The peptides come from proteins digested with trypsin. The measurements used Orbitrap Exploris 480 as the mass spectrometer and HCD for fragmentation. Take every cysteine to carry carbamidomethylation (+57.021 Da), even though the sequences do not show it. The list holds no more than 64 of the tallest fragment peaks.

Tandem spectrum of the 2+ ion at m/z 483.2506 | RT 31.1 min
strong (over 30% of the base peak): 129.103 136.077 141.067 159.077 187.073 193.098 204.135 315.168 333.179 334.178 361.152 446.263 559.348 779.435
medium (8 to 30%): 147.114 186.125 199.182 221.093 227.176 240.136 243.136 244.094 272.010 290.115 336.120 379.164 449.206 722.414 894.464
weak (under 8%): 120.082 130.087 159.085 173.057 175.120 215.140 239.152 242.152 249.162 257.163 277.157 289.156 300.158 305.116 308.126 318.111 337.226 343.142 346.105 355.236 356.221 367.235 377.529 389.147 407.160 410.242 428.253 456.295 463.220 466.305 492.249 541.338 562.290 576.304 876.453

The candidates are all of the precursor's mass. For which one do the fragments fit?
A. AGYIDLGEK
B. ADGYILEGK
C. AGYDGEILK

B.

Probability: 0.99
Peak labels:
ion	m/z
y1-H2O	129.103
y1-NH3	130.087
imm. Y	136.077
y1	147.114
a2	159.077
internal DG	173.057
y2-H2O	186.125
b2	187.073
internal GY-CO	193.098
internal IL-CO	199.182
y2	204.135
internal LE-CO	215.140
internal GY	221.093
internal IL	227.176
internal LE	243.136
b3	244.094
internal YI-CO	249.162
internal YI	277.157
internal LEG	300.158
y3-H2O	315.168
y3	333.179
internal GYI	334.178
internal DGY	336.120
internal ILE	356.221
a4	379.164
b4-H2O	389.147
b4	407.160
y4-H2O	428.253
y4	446.263
internal DGYI	449.206
y5-H2O	541.338
y5	559.348
y6	722.414
y7	779.435
y8-H2O	876.453
y8	894.464